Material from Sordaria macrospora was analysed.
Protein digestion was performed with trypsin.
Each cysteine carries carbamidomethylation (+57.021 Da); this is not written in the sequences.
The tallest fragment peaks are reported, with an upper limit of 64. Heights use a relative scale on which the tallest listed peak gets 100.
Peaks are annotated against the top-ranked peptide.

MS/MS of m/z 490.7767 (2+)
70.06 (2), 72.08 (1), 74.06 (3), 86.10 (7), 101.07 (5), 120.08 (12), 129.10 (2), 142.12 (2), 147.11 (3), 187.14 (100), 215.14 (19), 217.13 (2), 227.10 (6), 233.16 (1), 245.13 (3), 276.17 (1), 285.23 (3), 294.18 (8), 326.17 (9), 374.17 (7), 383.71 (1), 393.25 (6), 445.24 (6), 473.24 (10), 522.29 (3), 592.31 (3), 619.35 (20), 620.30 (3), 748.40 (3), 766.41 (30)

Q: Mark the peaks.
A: 70.06 = Imm-P, 72.08 = Imm-V, 74.06 = a1, 86.10 = Imm-L/I, 120.08 = Imm-F, 129.10 = y1-H2O, 147.11 = y1, 187.14 = a2, 215.14 = b2, 217.13 = int FP-CO, 227.10 = int PE, 245.13 = int FP, 276.17 = y2-H2O, 294.18 = y2, 326.17 = int PEV, 374.17 = int FPE, 383.71 = y6 2+, 393.25 = y3, 473.24 = int FPEV, 522.29 = y4, 619.35 = y5, 748.40 = y6-H2O, 766.41 = y6

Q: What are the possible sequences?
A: TIFPEVFK
Match confidence: 99%

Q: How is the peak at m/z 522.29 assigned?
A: m/z 522.29 is identified as y4, representing the last 4 residues (EVFK), charge 1+.

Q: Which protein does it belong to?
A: Pyrimidine 5'-nucleotidase (SMACR_01726, A0A8S9A1U0), residues 233 to 240.

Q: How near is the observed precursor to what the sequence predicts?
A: Compared with the calculated m/z (490.7762), the error amounts to +1.0 ppm.